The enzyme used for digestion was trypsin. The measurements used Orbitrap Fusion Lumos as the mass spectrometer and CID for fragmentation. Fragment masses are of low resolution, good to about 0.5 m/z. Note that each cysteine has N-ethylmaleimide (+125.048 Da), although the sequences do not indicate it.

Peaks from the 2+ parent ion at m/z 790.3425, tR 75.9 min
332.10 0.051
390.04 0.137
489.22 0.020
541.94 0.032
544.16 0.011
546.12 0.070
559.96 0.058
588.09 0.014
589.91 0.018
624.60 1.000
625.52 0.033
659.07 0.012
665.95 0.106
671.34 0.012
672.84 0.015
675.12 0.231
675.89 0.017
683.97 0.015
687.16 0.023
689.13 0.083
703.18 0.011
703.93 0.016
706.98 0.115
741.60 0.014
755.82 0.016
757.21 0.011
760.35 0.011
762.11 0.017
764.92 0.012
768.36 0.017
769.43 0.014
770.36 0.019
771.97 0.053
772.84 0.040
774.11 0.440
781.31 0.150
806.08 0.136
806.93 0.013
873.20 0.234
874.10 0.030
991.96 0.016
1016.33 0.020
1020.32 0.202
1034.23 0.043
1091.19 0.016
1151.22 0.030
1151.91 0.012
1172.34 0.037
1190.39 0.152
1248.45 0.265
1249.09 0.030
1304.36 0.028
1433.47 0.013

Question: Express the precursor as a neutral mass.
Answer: 1578.670 Da [(m/z − 1.00728) × 2].

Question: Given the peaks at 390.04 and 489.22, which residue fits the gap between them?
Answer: A residue mass of 99.07, that of valine (V), matches the observed gap of 99.18.

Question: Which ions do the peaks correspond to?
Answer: 332.10 b3, 390.04 y3, 489.22 y4, 541.94 b5-H2O, 546.12 y5, 559.96 b5, 624.60 y10^2+, 675.12 y11^2+, 689.13 b6-H2O, 706.98 b6, 774.11 y6, 781.31 precursor-H2O^2+, 806.08 b7, 806.93 b7 13C, 873.20 y7, 874.10 y7 13C, 1016.33 b8-H2O, 1020.32 y8, 1034.23 b8, 1151.22 y9, 1172.34 b10-H2O, 1190.39 b10, 1248.45 y10, 1304.36 b11

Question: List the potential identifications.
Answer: DDTPMFVCGVNEK
Confidence: very strong, 99%

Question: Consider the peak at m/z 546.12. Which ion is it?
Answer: m/z 546.12, ion y5, the last 5 residues (GVNEK), charge 1+.

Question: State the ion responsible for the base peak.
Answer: The signal at m/z 624.60 is annotated y10^2+: the last 10 residues (PMFVCGVNEK), charge 2+.

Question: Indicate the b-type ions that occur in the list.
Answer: b3, b5, b6, b7, b8, b10 and b11.